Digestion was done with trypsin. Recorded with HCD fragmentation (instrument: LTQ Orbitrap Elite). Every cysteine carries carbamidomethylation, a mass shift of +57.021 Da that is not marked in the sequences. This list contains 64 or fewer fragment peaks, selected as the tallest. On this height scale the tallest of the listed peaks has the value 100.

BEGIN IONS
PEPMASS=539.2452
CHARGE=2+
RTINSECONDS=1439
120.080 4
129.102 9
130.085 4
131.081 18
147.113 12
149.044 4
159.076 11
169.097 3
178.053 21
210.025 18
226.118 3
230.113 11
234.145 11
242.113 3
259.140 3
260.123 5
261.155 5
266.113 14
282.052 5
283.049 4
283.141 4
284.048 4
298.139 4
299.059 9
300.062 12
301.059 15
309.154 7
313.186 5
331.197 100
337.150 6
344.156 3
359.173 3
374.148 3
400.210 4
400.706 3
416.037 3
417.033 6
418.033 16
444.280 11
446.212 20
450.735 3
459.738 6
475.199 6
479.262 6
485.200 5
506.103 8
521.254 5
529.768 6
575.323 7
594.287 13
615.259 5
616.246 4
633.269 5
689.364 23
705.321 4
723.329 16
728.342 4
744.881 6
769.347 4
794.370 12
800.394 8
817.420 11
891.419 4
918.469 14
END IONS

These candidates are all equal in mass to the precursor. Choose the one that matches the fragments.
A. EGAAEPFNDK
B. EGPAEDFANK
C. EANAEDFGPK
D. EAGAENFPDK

It is B, EGPAEDFANK. b and y ions that find a matching peak: 3 for A, 8 for B, 1 for C and 1 for D.

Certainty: 0.99
Peak labels:
147.113  y1
261.155  y2
479.262  y4
594.287  y5
723.329  y6
794.370  y7
891.419  y8
446.212  y8++
129.102  y1-H2O
130.085  y1-NH3
705.321  y6-H2O
266.113  b3-H2O
337.150  b4-H2O
159.076  a2
226.118  internal GPA
298.139  internal PAE
120.080  F immonium
Apparently also in the isolation window: SATQNMIPSK/2 at m/z 538.77, with y2 234.145, b3 260.123, y3 331.197, y4 444.280, y5 575.323, b6 633.269, y6 689.364, y7 817.420, y8 918.469